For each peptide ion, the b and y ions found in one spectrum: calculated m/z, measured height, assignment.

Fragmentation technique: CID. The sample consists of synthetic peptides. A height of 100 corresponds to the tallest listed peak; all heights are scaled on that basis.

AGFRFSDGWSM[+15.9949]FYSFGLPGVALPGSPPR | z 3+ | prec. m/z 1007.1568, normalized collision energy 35
369.224:5.0 (y3)
456.257:2.0 (y4)
513.278:1.0 (y5)
524.301:18.0 (y11^2)
580.843:1.0 (y12^2)
610.331:48.0 (y6)
682.888:2.0 (y14^2)
703.303:1.0 (b12^2)
723.415:13.0 (y7)
726.404:1.0 (y15^2)
781.363:4.0 (b7)
784.835:3.0 (b13^2)
794.452:24.0 (y8)
828.351:3.0 (b14^2)
838.384:1.0 (b8)
893.520:6.0 (y9)
901.885:4.0 (b15^2)
930.396:14.0 (b16^2)
950.542:6.0 (y10)
954.987:6.0 (y18^2)
986.938:86.0 (b17^2)
998.503:11.0 (y19^2)
1024.464:3.0 (b9)
1035.464:3.0 (b18^2)
1047.595:100.0 (y11)
1063.975:2.0 (b19^2)
1111.496:3.0 (b10)
1113.509:26.0 (b20^2)
1120.054:2.0 (y21^2)
1149.028:14.0 (b21^2)
1160.679:3.0 (y12)
1177.567:1.0 (y22^2)
1205.570:74.0 (b22^2)
1217.700:8.0 (y13)
1254.096:2.0 (b23^2)
1258.531:2.0 (b11)
1282.607:3.0 (b24^2)
1294.618:1.0 (y24^2)
1326.123:26.0 (b25^2)
1364.769:3.0 (y14)
1372.668:1.0 (y25^2)
1374.649:1.0 (b26^2)
1405.599:1.0 (b12)
1446.202:1.0 (y26^2)
1451.801:3.0 (y15)
1568.663:2.0 (b13)
1655.695:1.0 (b14)
1972.869:9.0 (b17)

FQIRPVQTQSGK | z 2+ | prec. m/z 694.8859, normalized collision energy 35
204.134:6.1 (y2)
276.134:24.4 (b2)
291.166:42.7 (y3)
371.224:1.2 (b6^2)
374.203:2.4 (y7^2)
389.218:6.1 (b3)
419.225:8.5 (y4)
422.730:1.2 (y8^2)
435.253:4.9 (b7^2)
485.777:8.5 (b8^2)
500.780:2.4 (y9^2)
520.273:42.7 (y5)
545.319:70.8 (b4)
549.806:4.9 (b9^2)
557.322:20.7 (y10^2)
593.322:7.3 (b10^2)
621.352:13.4 (y11^2)
642.372:2.4 (b5)
648.331:18.3 (y6)
741.441:52.4 (b6)
747.400:2.4 (y7)
844.452:75.6 (y8)
869.499:89.0 (b7)
970.547:42.7 (b8)
1000.553:18.3 (y9)
1098.605:100.0 (b9)
1113.637:20.7 (y10)
1185.637:46.3 (b10)
1241.696:2.4 (y11)
1242.659:41.5 (b11)

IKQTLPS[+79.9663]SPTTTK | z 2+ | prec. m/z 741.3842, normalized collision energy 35
242.186:4.0 (b2)
248.160:1.0 (y2)
341.218:1.0 (b6^2)
349.208:3.0 (y3)
370.245:5.0 (b3)
450.256:5.0 (y4)
471.293:10.0 (b4)
547.309:20.0 (y5)
556.765:4.0 (y10^2)
567.284:12.0 (b10^2)
584.377:68.0 (b5)
617.808:2.0 (b11^2)
620.795:3.0 (y11^2)
634.341:2.0 (y6)
668.331:4.0 (b12^2)
681.429:4.0 (b6)
684.842:9.0 (y12^2)
801.339:6.0 (y7)
848.428:1.0 (b7)
898.392:100.0 (y8)
935.460:2.0 (b8)
1011.476:8.0 (y9)
1112.523:8.0 (y10)
1335.656:2.0 (b12)

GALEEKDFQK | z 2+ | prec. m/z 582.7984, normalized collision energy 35
242.150:4.0 (b3)
275.171:16.0 (y2)
333.184:1.0 (y5^2)
371.193:4.0 (b4)
372.182:7.0 (b7^2)
397.706:4.0 (y6^2)
422.240:3.0 (y3)
462.227:6.0 (y7^2)
500.235:7.0 (b5)
509.746:7.0 (b9^2)
518.769:9.0 (y8^2)
537.267:13.0 (y4)
554.288:100.0 (y9^2)
628.330:4.0 (b6)
665.362:11.0 (y5)
743.357:5.0 (b7)
794.404:4.0 (y6)
890.425:24.0 (b8)
923.447:2.0 (y7)
1018.484:54.0 (b9)
1036.531:5.0 (y8)

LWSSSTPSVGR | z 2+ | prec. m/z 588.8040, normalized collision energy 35
175.119:3.0 (y1)
232.140:3.0 (y2)
258.150:2.0 (y5^2)
300.171:33.0 (b2)
331.209:1.0 (y3)
387.203:8.0 (b3)
418.241:2.0 (y4)
439.222:2.0 (y9^2)
474.235:5.0 (b4)
515.294:47.0 (y5)
532.262:11.0 (y10^2)
561.267:22.0 (b5)
616.341:20.0 (y6)
662.314:11.0 (b6)
703.373:14.0 (y7)
759.367:1.0 (b7)
790.405:17.0 (y8)
877.437:100.0 (y9)
945.468:4.0 (b9)
1002.489:2.0 (b10)

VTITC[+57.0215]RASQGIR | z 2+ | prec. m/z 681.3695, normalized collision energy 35
201.123:4.5 (b2)
345.224:18.2 (y3)
394.230:9.1 (y7^2)
401.716:9.1 (b7^2)
415.255:4.5 (b4)
473.283:18.2 (y4)
474.246:13.6 (y8^2)
524.769:18.2 (y9^2)
537.772:9.1 (b10^2)
560.315:45.5 (y5)
575.286:9.1 (b5)
581.311:36.4 (y10^2)
594.314:9.1 (b11^2)
631.352:100.0 (y6)
731.387:31.8 (b6)
802.424:13.6 (b7)
889.456:18.2 (b8)
1017.515:36.4 (b9)
1048.532:9.1 (y9)
1074.536:36.4 (b10)
1161.616:4.5 (y10)
1187.620:95.5 (b11)

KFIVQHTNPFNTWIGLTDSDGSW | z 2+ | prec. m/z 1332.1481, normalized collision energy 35
464.178:4.9 (y4)
488.323:7.3 (b4)
551.210:9.8 (y5)
616.382:9.8 (b5)
666.237:7.3 (y6)
714.375:2.4 (b12^2)
753.441:17.1 (b6)
767.284:34.2 (y7)
807.415:4.9 (b13^2)
854.488:21.9 (b7)
863.957:9.8 (b14^2)
880.368:12.2 (y8)
892.468:7.3 (b15^2)
937.390:63.4 (y9)
949.010:24.4 (b16^2)
968.531:78.0 (b8)
999.533:17.1 (b17^2)
1024.461:2.4 (y18^2)
1050.474:43.9 (y10)
1057.047:51.2 (b18^2)
1065.584:7.3 (b9)
1100.563:4.9 (b19^2)
1158.076:14.6 (b20^2)
1186.587:9.8 (b21^2)
1194.566:7.3 (y21^2)
1212.652:56.1 (b10)
1230.103:7.3 (b22^2)
1236.553:31.7 (y11)
1427.743:31.7 (b12)
1451.644:7.3 (y13)
1598.712:9.8 (y14)
1613.822:36.6 (b13)
1695.765:29.3 (y15)
1726.906:100.0 (b14)
1783.928:9.8 (b15)
1809.808:4.9 (y16)
1897.012:21.9 (b16)
1998.060:2.4 (b17)

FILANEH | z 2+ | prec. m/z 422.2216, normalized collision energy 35
261.160:48.0 (b2)
292.145:2.0 (y5^2)
348.687:2.0 (y6^2)
374.244:8.0 (b3)
399.162:5.0 (y3)
445.281:2.0 (b4)
470.199:19.0 (y4)
583.283:100.0 (y5)
696.367:2.0 (y6)

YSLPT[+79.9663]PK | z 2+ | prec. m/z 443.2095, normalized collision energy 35
147.113:5.0 (y1)
244.166:13.0 (y2)
251.103:29.0 (b2)
261.620:2.0 (y4^2)
318.162:12.0 (y5^2)
361.678:2.0 (y6^2)
364.187:6.0 (b3)
425.180:43.0 (y3)
461.239:2.0 (b4)
522.232:100.0 (y4)
635.316:70.0 (y5)
642.253:3.0 (b5)
722.348:19.0 (y6)
739.306:3.0 (b6)

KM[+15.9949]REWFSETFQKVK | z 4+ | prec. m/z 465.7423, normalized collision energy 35
147.113:6.3 (y1)
217.139:2.5 (y5^3)
246.181:7.6 (y2)
251.671:3.8 (y4^2)
276.138:3.8 (b2)
281.144:17.7 (b4^2)
293.836:2.5 (y7^3)
298.815:3.8 (b6^3)
322.847:5.1 (y8^3)
325.205:12.7 (y5^2)
370.839:1.3 (b8^3)
371.869:6.3 (y9^3)
374.276:22.8 (y3)
375.729:64.6 (y6^2)
404.522:8.9 (b9^3)
432.239:6.3 (b3)
433.896:6.3 (y10^3)
440.250:20.3 (y7^2)
447.718:26.6 (b6^2)
453.545:17.7 (b10^3)
476.910:1.3 (y11^3)
483.766:7.6 (y8^2)
491.234:11.4 (b7^2)
496.231:2.5 (b11^3)
502.335:57.0 (y4)
528.944:5.1 (y12^3)
555.755:77.2 (b8^2)
557.301:46.8 (y9^2)
561.281:25.3 (b4)
571.952:17.7 (b13^3)
577.956:81.0 (y13^3)
606.279:100.0 (b9^2)
649.403:43.0 (y5)
650.340:19.0 (y10^2)
679.814:21.5 (b10^2)
743.843:7.6 (b11^2)
747.361:1.3 (b5)
750.451:5.1 (y6)
807.890:7.6 (b12^2)

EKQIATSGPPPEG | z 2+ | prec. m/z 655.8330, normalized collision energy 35
258.145:10.0 (b2)
302.135:11.0 (y3)
379.706:7.0 (b7^2)
386.203:8.0 (b3)
399.187:24.0 (y4)
408.217:4.0 (b8^2)
456.743:6.0 (b9^2)
496.240:37.0 (y5)
499.287:29.0 (b4)
505.269:3.0 (b10^2)
553.262:60.0 (y6)
570.325:49.0 (b5)
618.317:40.0 (b12^2)
640.294:97.0 (y7)
671.372:21.0 (b6)
741.341:100.0 (y8)
758.404:26.0 (b7)
812.378:70.0 (y9)
815.426:14.0 (b8)
912.479:5.0 (b9)
925.463:19.0 (y10)
1009.531:7.0 (b10)
1053.521:13.0 (y11)

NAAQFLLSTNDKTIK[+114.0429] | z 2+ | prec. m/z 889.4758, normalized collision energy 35
257.124:2.0 (b3)
261.156:22.0 (y1)
374.240:15.0 (y2)
385.183:4.0 (b4)
475.287:8.0 (y3)
532.251:11.0 (b5)
603.382:14.0 (y4)
645.336:21.0 (b6)
697.388:5.0 (y11^2)
702.859:4.0 (b13^2)
718.409:12.0 (y5)
758.420:25.0 (b7)
759.402:12.0 (b14^2)
761.417:6.0 (y12^2)
796.936:15.0 (y13^2)
832.452:60.0 (y6)
845.452:11.0 (b8)
933.500:31.0 (y7)
946.499:2.0 (b9)
1020.532:100.0 (y8)
1060.542:1.0 (b10)
1133.616:52.0 (y9)
1175.569:6.0 (b11)
1246.700:24.0 (y10)
1303.664:5.0 (b12)
1393.769:17.0 (y11)
1404.712:15.0 (b13)
1517.796:71.0 (b14)
1521.827:3.0 (y12)

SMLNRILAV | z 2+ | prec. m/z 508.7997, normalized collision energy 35
189.123:26.0 (y2)
219.080:9.0 (b2)
302.207:6.0 (y3)
332.164:2.0 (b3)
358.200:2.0 (b6^2)
399.763:7.0 (y7^2)
414.742:9.0 (b7^2)
415.292:7.0 (y4)
446.207:2.0 (b4)
450.260:100.0 (b8^2)
465.284:4.0 (y8^2)
571.393:3.0 (y5)
602.308:7.0 (b5)
685.436:9.0 (y6)
715.392:17.0 (b6)
798.520:21.0 (y7)
828.476:73.0 (b7)
899.513:22.0 (b8)

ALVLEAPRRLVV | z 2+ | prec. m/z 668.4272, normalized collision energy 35
217.155:3.0 (y2)
284.197:6.0 (b3)
370.250:2.0 (y6^2)
397.281:3.0 (b4)
405.769:35.0 (y7^2)
470.290:2.0 (y8^2)
486.340:5.0 (y4)
503.811:16.0 (b9^2)
526.324:6.0 (b5)
560.353:44.0 (b10^2)
576.367:5.0 (y10^2)
597.361:7.0 (b6)
609.888:100.0 (b11^2)
632.909:4.0 (y11^2)
642.441:3.0 (y5)
694.413:2.0 (b7)
739.494:3.0 (y6)
810.531:5.0 (y7)
850.515:4.0 (b8)
939.573:3.0 (y8)
1006.616:1.0 (b9)
1052.657:2.0 (y9)
1119.700:11.0 (b10)